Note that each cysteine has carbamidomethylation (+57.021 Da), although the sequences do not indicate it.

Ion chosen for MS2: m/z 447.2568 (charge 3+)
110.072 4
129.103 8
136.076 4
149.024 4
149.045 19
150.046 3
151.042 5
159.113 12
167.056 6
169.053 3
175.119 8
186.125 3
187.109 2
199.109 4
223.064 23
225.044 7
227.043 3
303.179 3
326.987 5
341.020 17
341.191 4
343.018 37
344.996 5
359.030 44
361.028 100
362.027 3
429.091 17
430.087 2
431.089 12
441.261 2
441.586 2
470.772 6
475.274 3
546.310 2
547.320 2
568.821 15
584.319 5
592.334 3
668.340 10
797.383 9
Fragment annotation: y1 +R (175.12) | y4 +SGR (475.27) | y5 +A (546.31) | y9²⁺ (470.77) | b2 +SV (187.11) | b6 (584.32) | b7²⁺ +P (341.19) | y11-NH3²⁺ (568.82) | a2 (159.11) | p-H2O³⁺ (441.26) | p-NH3³⁺ (441.59)
Interpretation: SVGRPSPLASGRR
Probability: 90%
Competing matches: none
Calculated mass: 1338.7480 Da
Mass error: +0.4 ppm
Intensity explained: 14%
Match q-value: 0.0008
Organism: Homo sapiens
Observed mass: 1338.749 Da
Order not fixed by the main ion series: S1-V2, G3-R4, P5-S6, S10-R12

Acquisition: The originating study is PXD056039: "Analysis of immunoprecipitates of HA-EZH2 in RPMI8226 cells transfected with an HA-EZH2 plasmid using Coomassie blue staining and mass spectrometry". The sample was sourced from Homo sapiens. Conditions of this sample: strain: RPMI8226; material: myeloma cell line immunoprecipitate; genotype: transfected with HA-EZH2 plasmid; treatment: anti-HA immunoprecipitation (bait HA-EZH2); extract: anti-HA immunoprecipitate, SDS-PAGE gel band, trypsin digest. Digest: trypsin. Measured on LTQ Orbitrap (HCD).